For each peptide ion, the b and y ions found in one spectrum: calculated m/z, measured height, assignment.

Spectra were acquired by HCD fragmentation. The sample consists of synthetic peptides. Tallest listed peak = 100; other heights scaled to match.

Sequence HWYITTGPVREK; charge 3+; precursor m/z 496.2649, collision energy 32
147.113 5 y1
276.155 1 y2
300.650 2 b4++
314.692 47 y5++
324.146 57 b2
343.203 49 y6++
351.174 5 b5++
393.727 19 y7++
432.257 12 y3
444.251 11 y8++
487.209 78 b3
500.793 4 y9++
531.325 19 y4
582.325 7 y10++
600.293 55 b4
628.378 77 y5
670.841 2 b11++
675.364 8 y11++
685.399 100 y6
701.341 9 b5
786.447 57 y7
802.388 1 b6
859.410 2 b7
887.495 27 y8
1000.579 7 y9
1163.642 2 y10

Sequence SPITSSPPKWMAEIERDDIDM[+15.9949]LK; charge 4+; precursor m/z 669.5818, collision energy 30
147.113 9 y1
185.092 31 b2
260.197 4 y2
298.176 10 b3
399.224 6 b4
407.232 6 y3
486.256 2 b5
522.259 2 y4
573.288 4 b6
632.316 8 y10++
635.343 3 y5
669.329 100 y16+++
670.341 48 b7
696.837 2 y11++
701.680 47 y17+++
730.690 14 y18+++
732.356 17 y12++
759.701 20 y19+++
793.384 76 y20+++
797.876 18 y13++
831.078 34 y21+++
863.429 2 y22+++
890.916 19 y14++
954.963 5 y15++
1003.490 11 y16++
1052.016 7 y17++
1095.532 4 y18++
1139.048 5 y19++
1189.572 2 y20++

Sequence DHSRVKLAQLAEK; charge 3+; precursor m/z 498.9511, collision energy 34
127.050 11 b2++
147.113 100 y1
248.617 9 b4++
253.093 85 b2
276.155 26 y2
298.151 2 b5++
340.125 4 b3
347.193 24 y3
362.198 30 b6++
386.732 2 y7++
418.741 24 b7++
450.779 2 y8++
454.259 22 b8++
460.277 24 y4
496.226 9 b4
518.288 24 b9++
574.830 22 b10++
588.335 13 y5
595.295 9 b5
610.349 17 b11++
621.880 65 y11++
659.372 28 y6
674.870 11 b12++
723.390 13 b6
772.456 13 y7
836.474 2 b7
907.511 2 b8

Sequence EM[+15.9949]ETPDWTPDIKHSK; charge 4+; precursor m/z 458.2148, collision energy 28
147.113 12 y1
234.145 6 y2
275.492 6 y7+++
277.085 8 b2
306.695 30 y5++
309.175 2 y8+++
364.208 4 y6++
371.204 15 y3
406.128 7 b3
412.735 100 y7++
441.895 15 y11+++
463.259 48 y8++
499.299 6 y4
507.176 34 b4
556.298 20 y9++
612.383 11 y5
613.812 13 y10++
662.338 18 y11++
719.255 6 b6
727.410 9 y6
824.462 32 y7
925.510 4 y8

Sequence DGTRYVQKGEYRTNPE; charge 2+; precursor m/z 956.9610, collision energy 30
245.113 7 y2
359.156 2 y3
430.204 4 b4
727.363 3 b12++
777.887 3 b13++
779.368 13 y6
820.395 3 b7
834.908 8 b14++
883.434 1 b15++
899.448 100 y15++
965.432 4 y8
1093.527 2 y9
1134.554 6 b10
1221.586 2 y10
1320.654 2 y11
1483.718 3 y12

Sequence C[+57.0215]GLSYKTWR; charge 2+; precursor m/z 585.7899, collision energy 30
175.119 22 y1
218.059 73 b2
331.143 42 b3
361.198 11 y2
418.175 13 b4
420.722 11 y6++
462.246 34 y3
477.264 14 y7++
505.775 22 y8++
590.341 37 y4
753.404 35 y5
840.436 100 y6
953.520 21 y7
1010.542 13 y8